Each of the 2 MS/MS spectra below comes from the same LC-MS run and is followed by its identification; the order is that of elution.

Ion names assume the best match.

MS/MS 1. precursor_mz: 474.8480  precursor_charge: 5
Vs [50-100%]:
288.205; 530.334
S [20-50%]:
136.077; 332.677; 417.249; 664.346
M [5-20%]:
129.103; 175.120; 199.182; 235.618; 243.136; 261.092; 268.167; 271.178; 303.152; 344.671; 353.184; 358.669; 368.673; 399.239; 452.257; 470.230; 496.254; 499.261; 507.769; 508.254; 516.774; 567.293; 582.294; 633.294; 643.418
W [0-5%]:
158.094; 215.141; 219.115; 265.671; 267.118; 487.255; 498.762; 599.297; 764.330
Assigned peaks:
- 129.103: b2 2+
- 136.077: imm Y
- 158.094: y1-NH3
- 175.120: y1
- 215.141: internal-LE-CO
- 235.618: b4-NH3 2+
- 243.136: internal-LE
- 261.092: internal-ME
- 265.671: y4 2+
- 271.178: y2-NH3
- 288.205: y2
- 399.239: y3-H2O
- 417.249: y3
- 470.230: b4-NH3
- 487.255: b4
- 530.334: y4
- 633.294: b5-NH3
- 643.418: y5
- 764.330: b6-NH3
Peptide candidates:
- KKDDYMESGTKKDNSILEIR | high, 90%

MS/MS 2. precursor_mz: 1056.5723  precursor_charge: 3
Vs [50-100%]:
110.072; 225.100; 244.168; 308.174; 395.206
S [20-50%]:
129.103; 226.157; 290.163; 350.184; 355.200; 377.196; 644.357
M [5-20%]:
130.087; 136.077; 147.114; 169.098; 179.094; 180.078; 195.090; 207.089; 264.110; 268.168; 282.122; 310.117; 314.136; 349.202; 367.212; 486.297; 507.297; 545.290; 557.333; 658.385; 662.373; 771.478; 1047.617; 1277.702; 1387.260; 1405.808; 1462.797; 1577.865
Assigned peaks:
- 110.072: imm H
- 129.103: y1-H2O
- 130.087: y1-NH3
- 136.077: imm Y
- 147.114: y1
- 169.098: internal-PA
- 195.090: internal-GH
- 207.089: internal-HS-H2O
- 225.100: internal-HS
- 226.157: y2-H2O
- 244.168: y2
- 264.110: internal-GHS-H2O
- 268.168: internal-PAV
- 282.122: internal-GHS
- 290.163: b3-H2O
- 308.174: b3
- 355.200: y3-H2O
- 367.212: a4
- 377.196: b4-H2O
- 395.206: b4
- 486.297: y4
- 545.290: b6-H2O
- 557.333: y5
- 644.357: b7-H2O
- 658.385: y6
- 662.373: b7
- 1047.617: y9
- 1277.702: y11
- 1387.260: y26 2+
- 1405.808: y12
- 1462.797: b15
- 1577.865: y14
Peptide candidates:
- LGHSPAVGSITETLVQGDKTEYLLTALEPK | high, 90%

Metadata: Species: Homo sapiens. The digestion used trypsin. Frag. method: HCD.